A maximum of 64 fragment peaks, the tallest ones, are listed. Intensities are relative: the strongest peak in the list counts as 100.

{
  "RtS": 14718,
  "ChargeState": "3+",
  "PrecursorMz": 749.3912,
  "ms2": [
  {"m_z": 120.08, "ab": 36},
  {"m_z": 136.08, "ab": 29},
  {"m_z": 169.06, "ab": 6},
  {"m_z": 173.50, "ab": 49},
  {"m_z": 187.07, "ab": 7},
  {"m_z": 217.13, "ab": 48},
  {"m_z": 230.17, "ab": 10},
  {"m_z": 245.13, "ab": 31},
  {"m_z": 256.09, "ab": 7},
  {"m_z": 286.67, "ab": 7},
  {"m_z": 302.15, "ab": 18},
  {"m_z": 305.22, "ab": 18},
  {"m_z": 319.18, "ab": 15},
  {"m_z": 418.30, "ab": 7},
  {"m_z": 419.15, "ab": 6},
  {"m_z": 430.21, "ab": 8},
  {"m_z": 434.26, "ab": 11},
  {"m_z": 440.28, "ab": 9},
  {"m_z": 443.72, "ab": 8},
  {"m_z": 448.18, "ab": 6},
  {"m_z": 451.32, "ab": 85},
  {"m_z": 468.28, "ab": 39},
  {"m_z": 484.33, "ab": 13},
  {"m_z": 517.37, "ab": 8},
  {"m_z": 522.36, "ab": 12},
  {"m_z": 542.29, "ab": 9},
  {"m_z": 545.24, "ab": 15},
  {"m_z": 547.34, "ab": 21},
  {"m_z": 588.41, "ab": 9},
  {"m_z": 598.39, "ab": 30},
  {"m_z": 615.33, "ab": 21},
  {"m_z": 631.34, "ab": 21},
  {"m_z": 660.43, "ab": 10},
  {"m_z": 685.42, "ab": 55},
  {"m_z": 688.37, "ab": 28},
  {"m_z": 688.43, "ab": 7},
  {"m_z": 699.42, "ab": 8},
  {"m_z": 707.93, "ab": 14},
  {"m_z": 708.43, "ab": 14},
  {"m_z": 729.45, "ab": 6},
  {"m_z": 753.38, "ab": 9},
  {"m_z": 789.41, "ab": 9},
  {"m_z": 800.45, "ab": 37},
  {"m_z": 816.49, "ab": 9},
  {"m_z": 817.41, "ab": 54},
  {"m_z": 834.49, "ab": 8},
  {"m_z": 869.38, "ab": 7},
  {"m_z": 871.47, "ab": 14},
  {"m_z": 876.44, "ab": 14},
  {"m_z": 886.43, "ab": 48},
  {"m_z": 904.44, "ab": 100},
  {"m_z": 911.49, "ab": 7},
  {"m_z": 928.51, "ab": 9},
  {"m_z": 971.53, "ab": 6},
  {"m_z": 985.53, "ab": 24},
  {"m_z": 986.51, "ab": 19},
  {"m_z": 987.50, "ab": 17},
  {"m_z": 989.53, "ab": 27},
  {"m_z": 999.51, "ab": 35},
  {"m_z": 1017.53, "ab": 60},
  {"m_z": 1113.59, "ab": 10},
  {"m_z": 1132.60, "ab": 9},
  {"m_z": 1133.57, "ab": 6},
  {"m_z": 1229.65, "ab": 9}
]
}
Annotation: 451.32 (y(1) +K(tmtpro)), 598.39 (y(2) +F), 685.42 (y(3) +S), 800.45 (y(4) +D), 928.51 (y(5) +Q), 985.53 (y(6) +G), 1132.60 (y(7) +F), 1229.65 (y(8) +P), 615.33 (y(8)++), 468.28 (b(1) +(tmtpro)-Y), 631.34 (b(2) +Y), 688.37 (b(3) +G), 817.41 (b(4) +E), 904.44 (b(5) +S), 1017.53 (b(6) +L), 911.49 (y(5)-NH3), 886.43 (b(5)-H2O), 999.51 (b(6)-H2O), 440.28 (a(1)), 789.41 (a(4)), 876.44 (a(5)), 989.53 (a(6)), 169.06 (int. GE-H2O), 187.07 (int. GE), 217.13 (int. PF-CO), 245.13 (int. PF), 302.15 (int. PFG), 430.21 (int. PFGQ), 448.18 (int. FGQD), 545.24 (int. PFGQD), 120.08 (immonium F), 136.08 (immonium Y), 305.22 (whole tag)
Proposed peptide: (tmtpro)-YYGESLPFGQDSFK(tmtpro) (99%)
Modified residues: a TMTpro tag on the N-terminus and a TMTpro tag on K14
Protein's organism: Mus musculus
Measured neutral mass: 2245.152 Da

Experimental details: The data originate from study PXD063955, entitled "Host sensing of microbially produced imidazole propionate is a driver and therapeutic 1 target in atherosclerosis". Organism of origin: Mus musculus. Digestion was done with trypsin. Instrument: Orbitrap Fusion (fragmentation by HCD).